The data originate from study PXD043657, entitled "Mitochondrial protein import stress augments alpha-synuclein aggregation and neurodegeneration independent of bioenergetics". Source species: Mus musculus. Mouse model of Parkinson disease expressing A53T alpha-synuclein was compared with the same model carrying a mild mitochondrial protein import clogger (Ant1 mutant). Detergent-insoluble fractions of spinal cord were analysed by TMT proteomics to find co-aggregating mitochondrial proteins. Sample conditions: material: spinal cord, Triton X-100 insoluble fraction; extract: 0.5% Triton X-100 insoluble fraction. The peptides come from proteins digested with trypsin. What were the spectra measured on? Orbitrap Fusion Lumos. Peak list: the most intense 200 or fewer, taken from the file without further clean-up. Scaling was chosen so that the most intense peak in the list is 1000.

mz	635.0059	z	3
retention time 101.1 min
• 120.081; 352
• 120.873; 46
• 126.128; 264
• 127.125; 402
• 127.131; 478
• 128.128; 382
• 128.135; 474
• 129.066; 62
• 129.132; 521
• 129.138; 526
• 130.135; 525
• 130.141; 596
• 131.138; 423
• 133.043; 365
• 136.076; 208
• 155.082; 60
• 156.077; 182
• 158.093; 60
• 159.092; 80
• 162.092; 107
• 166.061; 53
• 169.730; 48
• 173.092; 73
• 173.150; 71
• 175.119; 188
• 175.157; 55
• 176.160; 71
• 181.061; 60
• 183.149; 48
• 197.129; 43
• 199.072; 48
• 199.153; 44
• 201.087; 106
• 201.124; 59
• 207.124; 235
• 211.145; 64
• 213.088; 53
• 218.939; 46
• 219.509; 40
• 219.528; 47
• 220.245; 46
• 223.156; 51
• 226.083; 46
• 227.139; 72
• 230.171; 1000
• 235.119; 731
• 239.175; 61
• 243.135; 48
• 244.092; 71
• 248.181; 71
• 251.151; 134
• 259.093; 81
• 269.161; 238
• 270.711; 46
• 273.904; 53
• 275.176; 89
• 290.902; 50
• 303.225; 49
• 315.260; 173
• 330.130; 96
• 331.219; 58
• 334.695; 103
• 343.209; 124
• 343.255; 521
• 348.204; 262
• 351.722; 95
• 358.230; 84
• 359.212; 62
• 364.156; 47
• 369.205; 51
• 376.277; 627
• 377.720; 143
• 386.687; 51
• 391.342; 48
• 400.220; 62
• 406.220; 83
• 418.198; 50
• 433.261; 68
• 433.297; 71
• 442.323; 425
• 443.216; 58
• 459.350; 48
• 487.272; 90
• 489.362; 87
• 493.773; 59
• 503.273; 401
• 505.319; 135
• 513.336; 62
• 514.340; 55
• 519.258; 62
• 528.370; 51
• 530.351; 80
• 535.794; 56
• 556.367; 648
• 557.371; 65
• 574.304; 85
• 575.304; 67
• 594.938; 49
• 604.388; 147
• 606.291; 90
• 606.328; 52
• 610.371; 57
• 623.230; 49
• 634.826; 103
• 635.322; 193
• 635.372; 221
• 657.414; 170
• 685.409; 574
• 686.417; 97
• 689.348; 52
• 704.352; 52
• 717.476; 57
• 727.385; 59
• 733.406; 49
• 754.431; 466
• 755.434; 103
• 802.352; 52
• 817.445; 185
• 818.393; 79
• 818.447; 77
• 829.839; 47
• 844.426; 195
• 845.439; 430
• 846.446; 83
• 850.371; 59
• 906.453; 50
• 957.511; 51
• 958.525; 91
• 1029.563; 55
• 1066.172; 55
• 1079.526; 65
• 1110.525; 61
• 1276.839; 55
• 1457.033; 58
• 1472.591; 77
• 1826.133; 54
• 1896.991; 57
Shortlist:
- (+229.16)-LVNEC(+57.02)LAEELPHIH - 99%
Molecular formula: C81[13C]4H136N21[15N]O25S | Calculated monoisotopic mass: 1901.9872 Da | Intensity explained: 54% | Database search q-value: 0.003 | Protein's organism: Mus musculus | Peptide ends: one end was not made by the enzyme
Peak identities:
230.17  cleaved tag
556.37  b3
130.14  reporter
685.41  b4
129.14  reporter
130.14  reporter
129.13  reporter
343.26  b1
127.13  reporter
128.14  reporter
845.44  b5
442.32  b2
131.14  reporter
127.13  reporter
503.27  y4
128.13  reporter
133.04  C(cam) immonium
126.13  reporter
348.20  internal LPH
269.16  y2
817.45  a5
156.08  y1
315.26  a1
657.41  a4
251.15  y2-H2O
686.42  b4 isotope
330.13  internal AEE
958.53  b6
846.45  b5 isotope
406.22  y3
818.45  a5 isotope
557.37  b3 isotope
727.39  y6-H2O
443.22  internal LAEE
1029.56  b7
528.37  a3